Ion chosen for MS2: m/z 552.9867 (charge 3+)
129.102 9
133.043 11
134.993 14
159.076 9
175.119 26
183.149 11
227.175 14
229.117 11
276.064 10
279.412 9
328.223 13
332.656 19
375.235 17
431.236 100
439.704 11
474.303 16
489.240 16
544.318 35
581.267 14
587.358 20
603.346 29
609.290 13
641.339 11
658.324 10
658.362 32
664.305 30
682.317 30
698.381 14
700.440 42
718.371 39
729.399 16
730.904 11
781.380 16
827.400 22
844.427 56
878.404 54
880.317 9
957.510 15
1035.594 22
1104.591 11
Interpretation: MKTLLIIDANLGQAR
Reliability: high, 99%
Theoretical neutral mass: 1655.9393 Da | Mass error: -0.6 ppm | Explained intensity: 48% | Source protein: PTS system fructose-specific EIIB'BC component (fruA, P20966) | Position in protein: 1-15 | Protein's organism: Escherichia coli | Precursor neutral mass: 1655.938 Da | Residues whose order the peaks leave open: M1-L5, G12-A14
Annotated peaks:
129.102 9 ?
133.043 11 ?
134.993 14 ?
159.076 9 ?
175.119 26 y1
183.149 11 ?
227.175 14 int(LL)
229.117 11 int(ID)
276.064 10 ?
279.412 9 ?
328.223 13 int(TLL)
332.656 19 ?
375.235 17 ?
431.236 100 y4
439.704 11 ?
474.303 16 ?
489.240 16 ?
544.318 35 y5
581.267 14 ?
587.358 20 b5
603.346 29 ?
609.290 13 ?
641.339 11 y6-17
658.324 10 ?
658.362 32 y6
664.305 30 ?
682.317 30 ?
698.381 14 ?
700.440 42 b6
718.371 39 ?
729.399 16 y7
730.904 11 ?
781.380 16 ?
827.400 22 y8-17
844.427 56 y8
878.404 54 ?
880.317 9 ?
957.510 15 y9
1035.594 22 ?
1104.591 11 ?

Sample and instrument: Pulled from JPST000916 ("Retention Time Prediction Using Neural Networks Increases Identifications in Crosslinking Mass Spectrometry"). Sample: Escherichia coli. Sample details: material: Fanconi anaemia monoubiquitin ligase complex; extract: SCX fractionation; fraction: SCX 16. The enzyme used for digestion was trypsin. Recorded on Q Exactive.